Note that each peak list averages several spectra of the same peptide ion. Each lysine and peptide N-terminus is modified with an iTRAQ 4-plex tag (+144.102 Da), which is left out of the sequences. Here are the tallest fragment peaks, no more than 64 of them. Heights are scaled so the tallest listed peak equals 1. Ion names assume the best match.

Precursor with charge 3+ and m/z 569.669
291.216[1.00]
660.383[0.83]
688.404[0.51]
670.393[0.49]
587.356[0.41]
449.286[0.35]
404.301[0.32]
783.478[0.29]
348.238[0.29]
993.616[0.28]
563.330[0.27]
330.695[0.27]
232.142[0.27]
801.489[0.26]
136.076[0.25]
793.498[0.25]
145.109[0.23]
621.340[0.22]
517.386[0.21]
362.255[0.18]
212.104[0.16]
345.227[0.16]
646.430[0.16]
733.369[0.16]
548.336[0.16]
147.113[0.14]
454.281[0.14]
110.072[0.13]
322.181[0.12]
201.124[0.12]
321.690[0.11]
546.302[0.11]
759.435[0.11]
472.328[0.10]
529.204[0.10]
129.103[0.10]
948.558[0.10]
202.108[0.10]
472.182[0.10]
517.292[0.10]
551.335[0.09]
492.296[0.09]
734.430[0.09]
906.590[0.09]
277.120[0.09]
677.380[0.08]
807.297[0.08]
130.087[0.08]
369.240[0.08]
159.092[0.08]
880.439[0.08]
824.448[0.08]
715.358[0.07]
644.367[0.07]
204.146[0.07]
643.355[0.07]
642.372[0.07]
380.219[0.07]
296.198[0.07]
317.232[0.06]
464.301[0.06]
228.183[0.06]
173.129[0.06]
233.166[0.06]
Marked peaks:
m/z 291.216: y1
m/z 660.383: y5
m/z 688.404: b5
m/z 670.393: b5-H2O
m/z 587.356: b4
m/z 449.286: y3
m/z 783.478: b6-H2O
m/z 348.238: y2
m/z 563.330: y4
m/z 330.695: y5++
m/z 801.489: b6
m/z 145.109: cleaved tag
m/z 212.104: internal-PN
m/z 322.181: y5-NH3++
m/z 321.690: y5-H2O++
m/z 546.302: y4-NH3
m/z 472.328: b3
m/z 948.558: b7
m/z 643.355: y5-NH3
m/z 642.372: y5-H2O
Suggested sequence: LTLDTIFVPNTGK
Estimated confidence: 0.99
Modified residues: only the fixed ones
Theoretical neutral mass: 1705.9858 Da
Cleavages seen: 10 of 12

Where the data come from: Organism of origin: Plasmodium falciparum. Precursor fragmentation: HCD.